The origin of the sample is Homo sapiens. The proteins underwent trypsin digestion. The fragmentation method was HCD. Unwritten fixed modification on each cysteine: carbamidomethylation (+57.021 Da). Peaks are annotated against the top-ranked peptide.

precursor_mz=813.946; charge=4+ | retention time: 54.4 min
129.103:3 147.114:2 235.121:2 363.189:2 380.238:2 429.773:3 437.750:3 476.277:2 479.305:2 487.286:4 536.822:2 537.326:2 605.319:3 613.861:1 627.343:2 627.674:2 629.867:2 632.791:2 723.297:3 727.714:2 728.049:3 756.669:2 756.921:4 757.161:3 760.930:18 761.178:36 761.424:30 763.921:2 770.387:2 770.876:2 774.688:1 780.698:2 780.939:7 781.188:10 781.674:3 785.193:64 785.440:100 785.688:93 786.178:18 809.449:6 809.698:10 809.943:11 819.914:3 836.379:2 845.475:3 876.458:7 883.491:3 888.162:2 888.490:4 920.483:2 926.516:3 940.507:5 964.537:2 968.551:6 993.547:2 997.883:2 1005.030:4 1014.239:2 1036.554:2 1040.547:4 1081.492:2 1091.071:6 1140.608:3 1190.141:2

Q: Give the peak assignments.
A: 147.114: y1, 363.189: y3, 476.277: y4, 605.319: y5, 770.387: y12(2+), 819.914: y13(2+), 876.458: y14(2+), 940.507: y15(2+), 627.343: y15(3+), 1005.030: y16(2+), 1040.547: y17(2+), 1091.071: y18(2+), 727.714: y18(3+), 1140.608: y19(2+), 1190.141: y20(2+), 968.551: y25(3+), 1014.239: y26(3+), 760.930: y26(4+), 785.193: y27(4+), 437.750: b8(2+), 487.286: b9(2+), 536.822: b10(2+), 883.491: b23(3+), 129.103: y1-18, 613.861: b12-18(2+), 809.449: precursor-18(4+), 809.698: precursor-17(4+), 627.674: y15(3+)+i, 728.049: y18(3+)+i, 761.178: y26(4+)+i, 761.424: y26(4+)+2i, 785.440: y27(4+)+i, 785.688: y27(4+)+2i, 809.943: precursor-17(4+)+i

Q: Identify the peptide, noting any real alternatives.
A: DPHGLRVVVVTAEKIVHRYYSLDELSEK
Certainty: 0.99